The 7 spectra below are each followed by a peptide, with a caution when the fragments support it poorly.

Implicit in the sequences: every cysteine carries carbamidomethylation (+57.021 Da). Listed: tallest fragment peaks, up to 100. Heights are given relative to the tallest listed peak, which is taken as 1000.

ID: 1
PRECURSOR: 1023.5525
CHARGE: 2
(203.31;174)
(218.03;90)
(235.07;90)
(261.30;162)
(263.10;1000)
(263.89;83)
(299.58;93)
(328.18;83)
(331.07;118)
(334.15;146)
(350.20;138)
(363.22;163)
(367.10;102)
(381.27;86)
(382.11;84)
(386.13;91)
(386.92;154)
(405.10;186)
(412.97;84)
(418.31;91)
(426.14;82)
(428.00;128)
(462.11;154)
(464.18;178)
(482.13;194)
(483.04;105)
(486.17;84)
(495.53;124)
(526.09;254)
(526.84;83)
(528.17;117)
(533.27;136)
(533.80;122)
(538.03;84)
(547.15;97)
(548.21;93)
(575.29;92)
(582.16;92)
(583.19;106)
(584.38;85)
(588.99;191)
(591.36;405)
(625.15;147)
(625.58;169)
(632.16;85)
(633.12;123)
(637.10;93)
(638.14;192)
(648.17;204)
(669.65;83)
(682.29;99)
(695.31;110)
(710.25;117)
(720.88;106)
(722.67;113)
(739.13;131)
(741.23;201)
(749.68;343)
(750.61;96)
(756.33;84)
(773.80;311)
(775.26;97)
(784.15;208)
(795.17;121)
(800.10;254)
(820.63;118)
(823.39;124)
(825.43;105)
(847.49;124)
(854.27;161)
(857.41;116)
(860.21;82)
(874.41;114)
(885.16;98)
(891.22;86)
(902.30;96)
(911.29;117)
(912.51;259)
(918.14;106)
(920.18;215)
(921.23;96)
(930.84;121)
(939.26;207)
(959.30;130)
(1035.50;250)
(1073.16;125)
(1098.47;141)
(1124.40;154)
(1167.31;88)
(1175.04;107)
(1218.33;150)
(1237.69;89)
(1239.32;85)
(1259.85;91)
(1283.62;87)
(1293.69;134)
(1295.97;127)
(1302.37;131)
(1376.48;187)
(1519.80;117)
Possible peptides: unidentified

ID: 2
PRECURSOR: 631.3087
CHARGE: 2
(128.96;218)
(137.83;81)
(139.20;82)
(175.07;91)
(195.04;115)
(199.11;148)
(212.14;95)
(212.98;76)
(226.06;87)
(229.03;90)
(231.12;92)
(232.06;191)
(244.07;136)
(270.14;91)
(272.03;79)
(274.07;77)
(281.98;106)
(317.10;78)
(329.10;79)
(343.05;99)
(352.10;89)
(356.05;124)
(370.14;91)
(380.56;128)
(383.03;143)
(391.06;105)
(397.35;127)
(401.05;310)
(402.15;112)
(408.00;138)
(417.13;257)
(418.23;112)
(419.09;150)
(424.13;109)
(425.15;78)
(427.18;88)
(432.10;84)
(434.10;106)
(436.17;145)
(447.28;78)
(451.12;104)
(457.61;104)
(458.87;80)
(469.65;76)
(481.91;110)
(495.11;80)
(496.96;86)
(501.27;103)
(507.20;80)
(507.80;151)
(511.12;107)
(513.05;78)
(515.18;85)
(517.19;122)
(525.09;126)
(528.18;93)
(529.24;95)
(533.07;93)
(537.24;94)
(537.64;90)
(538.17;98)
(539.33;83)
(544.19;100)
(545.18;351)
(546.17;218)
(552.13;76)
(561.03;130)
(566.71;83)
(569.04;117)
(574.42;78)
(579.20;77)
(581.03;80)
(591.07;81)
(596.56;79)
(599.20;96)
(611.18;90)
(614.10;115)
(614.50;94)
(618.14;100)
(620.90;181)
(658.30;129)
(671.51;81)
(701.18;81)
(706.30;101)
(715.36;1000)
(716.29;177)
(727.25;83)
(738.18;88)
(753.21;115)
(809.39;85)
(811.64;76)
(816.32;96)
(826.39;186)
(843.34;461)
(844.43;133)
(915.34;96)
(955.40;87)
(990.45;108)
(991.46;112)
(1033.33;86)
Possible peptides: unassigned

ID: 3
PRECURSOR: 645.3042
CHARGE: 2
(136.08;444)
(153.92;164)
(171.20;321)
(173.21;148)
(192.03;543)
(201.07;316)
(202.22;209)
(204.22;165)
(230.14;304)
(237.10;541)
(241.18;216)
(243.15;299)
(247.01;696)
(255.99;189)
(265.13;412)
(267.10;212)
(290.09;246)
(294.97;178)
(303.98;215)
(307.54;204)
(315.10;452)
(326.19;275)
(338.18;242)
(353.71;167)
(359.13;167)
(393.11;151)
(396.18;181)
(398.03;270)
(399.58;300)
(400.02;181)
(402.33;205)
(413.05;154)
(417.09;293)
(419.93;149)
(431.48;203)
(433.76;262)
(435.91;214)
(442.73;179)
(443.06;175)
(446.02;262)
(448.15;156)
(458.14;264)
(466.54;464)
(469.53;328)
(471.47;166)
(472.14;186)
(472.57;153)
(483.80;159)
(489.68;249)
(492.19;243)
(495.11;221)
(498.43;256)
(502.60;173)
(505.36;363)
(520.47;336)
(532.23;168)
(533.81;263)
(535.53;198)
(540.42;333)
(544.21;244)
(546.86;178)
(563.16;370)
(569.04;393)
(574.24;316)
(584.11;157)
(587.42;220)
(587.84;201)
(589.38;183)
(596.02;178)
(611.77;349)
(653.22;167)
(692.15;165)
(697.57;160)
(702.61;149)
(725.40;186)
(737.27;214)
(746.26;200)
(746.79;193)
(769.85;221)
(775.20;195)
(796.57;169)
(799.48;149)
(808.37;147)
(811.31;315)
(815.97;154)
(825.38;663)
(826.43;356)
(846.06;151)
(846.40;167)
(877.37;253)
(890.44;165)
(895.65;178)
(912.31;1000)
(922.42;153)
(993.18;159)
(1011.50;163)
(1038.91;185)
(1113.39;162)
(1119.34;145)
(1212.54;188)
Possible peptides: no peptide assigned

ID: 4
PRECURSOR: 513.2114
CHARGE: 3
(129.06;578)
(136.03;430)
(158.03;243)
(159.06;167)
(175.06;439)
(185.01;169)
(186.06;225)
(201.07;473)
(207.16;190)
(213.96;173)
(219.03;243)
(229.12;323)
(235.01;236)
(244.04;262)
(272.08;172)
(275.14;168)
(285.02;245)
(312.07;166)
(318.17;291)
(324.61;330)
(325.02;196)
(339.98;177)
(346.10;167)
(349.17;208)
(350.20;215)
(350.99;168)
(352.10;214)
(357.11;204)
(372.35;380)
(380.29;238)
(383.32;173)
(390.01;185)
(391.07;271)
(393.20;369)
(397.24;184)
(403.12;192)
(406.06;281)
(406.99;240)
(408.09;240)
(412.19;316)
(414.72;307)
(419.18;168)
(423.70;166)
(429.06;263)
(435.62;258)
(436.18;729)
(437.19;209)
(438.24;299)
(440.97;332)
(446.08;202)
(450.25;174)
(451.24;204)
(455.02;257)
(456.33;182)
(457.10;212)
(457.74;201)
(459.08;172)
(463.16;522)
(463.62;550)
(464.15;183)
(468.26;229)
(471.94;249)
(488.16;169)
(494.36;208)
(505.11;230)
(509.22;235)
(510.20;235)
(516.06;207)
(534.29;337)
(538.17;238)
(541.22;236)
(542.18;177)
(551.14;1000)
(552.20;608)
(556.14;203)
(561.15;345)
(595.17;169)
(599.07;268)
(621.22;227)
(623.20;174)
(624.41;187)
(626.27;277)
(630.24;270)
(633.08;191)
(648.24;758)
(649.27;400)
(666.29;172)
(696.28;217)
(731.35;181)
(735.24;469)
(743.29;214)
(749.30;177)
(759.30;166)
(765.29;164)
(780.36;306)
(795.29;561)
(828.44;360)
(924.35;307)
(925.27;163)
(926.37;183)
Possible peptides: unassigned

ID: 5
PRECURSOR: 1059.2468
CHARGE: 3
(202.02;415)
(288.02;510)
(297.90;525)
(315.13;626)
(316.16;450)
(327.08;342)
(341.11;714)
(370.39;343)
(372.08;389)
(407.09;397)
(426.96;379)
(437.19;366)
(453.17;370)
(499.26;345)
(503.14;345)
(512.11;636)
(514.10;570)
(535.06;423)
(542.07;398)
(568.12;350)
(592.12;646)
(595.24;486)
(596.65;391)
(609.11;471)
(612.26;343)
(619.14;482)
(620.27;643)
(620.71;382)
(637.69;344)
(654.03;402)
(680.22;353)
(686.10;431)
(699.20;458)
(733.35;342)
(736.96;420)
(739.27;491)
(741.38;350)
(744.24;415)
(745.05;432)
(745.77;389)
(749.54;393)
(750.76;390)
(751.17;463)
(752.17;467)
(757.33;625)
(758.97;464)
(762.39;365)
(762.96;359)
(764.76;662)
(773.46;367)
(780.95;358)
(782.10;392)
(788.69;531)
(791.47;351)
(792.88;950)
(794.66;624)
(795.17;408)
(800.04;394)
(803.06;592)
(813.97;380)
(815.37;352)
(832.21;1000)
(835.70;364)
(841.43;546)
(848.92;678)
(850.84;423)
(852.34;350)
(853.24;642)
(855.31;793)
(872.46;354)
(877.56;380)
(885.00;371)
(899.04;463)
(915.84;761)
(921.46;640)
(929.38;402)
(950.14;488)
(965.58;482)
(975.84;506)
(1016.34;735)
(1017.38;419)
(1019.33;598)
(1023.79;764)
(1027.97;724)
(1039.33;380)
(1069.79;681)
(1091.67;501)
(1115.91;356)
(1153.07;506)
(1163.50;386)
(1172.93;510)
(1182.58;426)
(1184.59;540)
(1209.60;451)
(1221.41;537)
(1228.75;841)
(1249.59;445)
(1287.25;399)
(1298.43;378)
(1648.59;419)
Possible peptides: no reliable match

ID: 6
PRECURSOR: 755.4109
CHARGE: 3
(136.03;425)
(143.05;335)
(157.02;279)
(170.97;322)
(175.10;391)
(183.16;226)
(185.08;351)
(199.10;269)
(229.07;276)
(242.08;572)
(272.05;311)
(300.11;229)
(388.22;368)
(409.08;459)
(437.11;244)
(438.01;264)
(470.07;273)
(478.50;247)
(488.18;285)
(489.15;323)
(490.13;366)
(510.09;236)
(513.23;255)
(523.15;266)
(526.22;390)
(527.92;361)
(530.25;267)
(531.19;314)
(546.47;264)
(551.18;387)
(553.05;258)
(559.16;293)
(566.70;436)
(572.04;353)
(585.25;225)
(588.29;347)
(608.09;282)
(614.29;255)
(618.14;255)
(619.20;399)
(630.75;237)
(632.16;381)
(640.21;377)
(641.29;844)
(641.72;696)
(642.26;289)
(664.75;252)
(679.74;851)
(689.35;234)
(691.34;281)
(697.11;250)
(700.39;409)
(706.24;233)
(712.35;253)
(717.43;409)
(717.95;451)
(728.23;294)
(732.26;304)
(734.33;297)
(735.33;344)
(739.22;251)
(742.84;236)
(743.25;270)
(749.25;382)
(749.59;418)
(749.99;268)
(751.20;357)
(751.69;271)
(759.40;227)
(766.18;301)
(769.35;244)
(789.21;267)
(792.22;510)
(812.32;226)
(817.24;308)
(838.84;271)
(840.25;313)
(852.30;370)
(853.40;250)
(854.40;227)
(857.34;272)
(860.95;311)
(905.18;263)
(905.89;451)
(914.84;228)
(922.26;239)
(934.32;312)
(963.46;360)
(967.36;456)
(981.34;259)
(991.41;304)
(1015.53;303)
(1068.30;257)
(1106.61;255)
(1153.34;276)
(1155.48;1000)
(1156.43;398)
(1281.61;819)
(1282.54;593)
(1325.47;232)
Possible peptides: no confident match

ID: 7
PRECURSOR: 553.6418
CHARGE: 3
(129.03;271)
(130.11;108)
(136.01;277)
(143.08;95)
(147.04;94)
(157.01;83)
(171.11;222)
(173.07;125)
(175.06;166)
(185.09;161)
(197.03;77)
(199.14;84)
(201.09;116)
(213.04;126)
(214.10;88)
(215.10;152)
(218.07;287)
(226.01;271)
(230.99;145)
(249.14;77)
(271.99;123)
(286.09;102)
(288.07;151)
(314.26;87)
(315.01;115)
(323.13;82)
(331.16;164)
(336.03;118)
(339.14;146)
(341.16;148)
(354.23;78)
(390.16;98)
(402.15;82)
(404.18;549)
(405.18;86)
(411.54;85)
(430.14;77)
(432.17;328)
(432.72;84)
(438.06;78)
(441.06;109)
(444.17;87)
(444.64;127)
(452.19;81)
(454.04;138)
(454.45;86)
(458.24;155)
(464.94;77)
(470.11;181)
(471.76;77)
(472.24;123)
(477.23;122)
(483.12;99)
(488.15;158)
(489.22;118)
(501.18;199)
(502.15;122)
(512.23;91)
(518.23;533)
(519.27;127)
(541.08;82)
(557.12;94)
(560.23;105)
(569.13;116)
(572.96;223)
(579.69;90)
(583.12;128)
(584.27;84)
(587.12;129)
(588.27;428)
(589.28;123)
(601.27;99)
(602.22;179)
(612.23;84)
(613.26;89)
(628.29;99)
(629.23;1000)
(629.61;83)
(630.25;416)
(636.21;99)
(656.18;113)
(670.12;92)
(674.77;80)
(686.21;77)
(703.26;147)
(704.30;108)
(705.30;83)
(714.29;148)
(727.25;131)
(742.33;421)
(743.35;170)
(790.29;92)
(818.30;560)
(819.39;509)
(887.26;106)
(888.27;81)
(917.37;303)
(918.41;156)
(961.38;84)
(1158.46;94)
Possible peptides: unidentified

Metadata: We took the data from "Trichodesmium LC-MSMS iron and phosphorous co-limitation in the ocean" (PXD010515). The sample material stems from Trichodesmium erythraeum IMS101. Recorded for this sample: strain: IMS101. The sample was digested using trypsin. Spectra from Orbitrap Fusion. Fragment tolerance: 0.5 m/z.